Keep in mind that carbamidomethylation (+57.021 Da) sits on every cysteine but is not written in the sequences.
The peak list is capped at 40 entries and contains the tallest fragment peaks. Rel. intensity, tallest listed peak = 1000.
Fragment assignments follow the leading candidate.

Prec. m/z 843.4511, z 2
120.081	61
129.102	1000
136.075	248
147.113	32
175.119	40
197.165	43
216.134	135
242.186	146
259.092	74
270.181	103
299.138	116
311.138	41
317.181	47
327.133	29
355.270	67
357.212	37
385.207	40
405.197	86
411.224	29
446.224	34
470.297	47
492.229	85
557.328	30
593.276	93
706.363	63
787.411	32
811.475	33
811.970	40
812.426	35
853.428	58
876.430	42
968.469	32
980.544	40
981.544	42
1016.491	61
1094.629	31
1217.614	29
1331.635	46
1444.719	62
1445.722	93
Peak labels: 136.075 = Imm-Y, 242.186 = b2, 593.276 = y5, 1445.722 = y12 isotope, 405.197 = y3, 492.229 = y4, 259.092 = y2-H2O, 355.270 = b3, 706.363 = y6, 1444.719 = y12, 120.081 = Imm-F, 1016.491 = y8, 853.428 = y7, 470.297 = b4, 317.181 = internal-TSK, 1331.635 = y11, 981.544 = b8 isotope, 980.544 = b8, 357.212 = internal-KLD, 446.224 = internal-TSKE
Hits: {"IKLDTVYFLTSKEE": "99%"}
Chemical formula: C78H124N16O25
Mass error: -2.8 ppm
Share of listed intensity explained: 44%
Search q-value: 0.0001
Protein match: Peptidase M16 domain protein (Cthe_0986, A3DE39)
Location: 417-430
Measured neutral mass: 1684.888 Da
Order taken from the database: I1-K2, T5-V6, K12-E14

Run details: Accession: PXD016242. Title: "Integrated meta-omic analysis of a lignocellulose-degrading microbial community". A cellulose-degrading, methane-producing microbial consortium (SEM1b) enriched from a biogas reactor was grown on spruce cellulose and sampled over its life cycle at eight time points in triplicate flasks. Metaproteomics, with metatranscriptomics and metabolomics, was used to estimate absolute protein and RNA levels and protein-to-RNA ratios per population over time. Experimental condition: organism: SEM1b microbial consortium (Ruminiclostridium thermocellum, Coprothermobacter proteolyticus, Methanothermobacter thermautotrophicus and others); material: cells from culture; medium: spruce cellulose medium; time: 18 h. The peptides result from digestion with trypsin. Setup: Q Exactive, HCD.